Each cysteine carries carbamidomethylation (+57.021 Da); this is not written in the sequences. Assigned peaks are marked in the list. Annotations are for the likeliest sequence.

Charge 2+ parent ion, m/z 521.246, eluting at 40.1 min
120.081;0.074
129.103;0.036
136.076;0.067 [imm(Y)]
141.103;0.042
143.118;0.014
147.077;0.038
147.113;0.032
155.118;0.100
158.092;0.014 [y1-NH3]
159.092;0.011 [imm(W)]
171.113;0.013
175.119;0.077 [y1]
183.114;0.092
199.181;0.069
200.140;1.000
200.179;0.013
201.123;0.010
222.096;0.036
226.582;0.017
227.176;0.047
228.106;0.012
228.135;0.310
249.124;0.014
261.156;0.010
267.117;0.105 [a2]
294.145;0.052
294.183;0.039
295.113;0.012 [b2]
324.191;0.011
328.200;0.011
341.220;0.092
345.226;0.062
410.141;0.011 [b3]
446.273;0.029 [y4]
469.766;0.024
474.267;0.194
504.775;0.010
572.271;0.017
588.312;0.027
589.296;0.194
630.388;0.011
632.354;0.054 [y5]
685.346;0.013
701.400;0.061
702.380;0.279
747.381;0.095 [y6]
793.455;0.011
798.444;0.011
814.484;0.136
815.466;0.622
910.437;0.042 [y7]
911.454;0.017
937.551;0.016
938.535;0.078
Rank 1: MYDWSLAR
Probability: 0.90
Mods: none; Molecular formula: C47H68N12O13S; Monoisotopic mass: 1040.4750 Da; Matched intensity: 12%; Backbone bonds with an ion: 5 of 7; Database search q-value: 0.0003; Measured neutral mass: 1040.477 Da; Order not fixed by the main ion series: S5-A7

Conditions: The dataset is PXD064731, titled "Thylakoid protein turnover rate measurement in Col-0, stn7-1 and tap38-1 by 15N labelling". Sampled organism(s): Arabidopsis thaliana. Experimental condition: strain: Col-0; genotype: wild type; treatment: 15N metabolic labelling. The protease used was trypsin. Instrument = Orbitrap Exploris 240; fragmentation = HCD.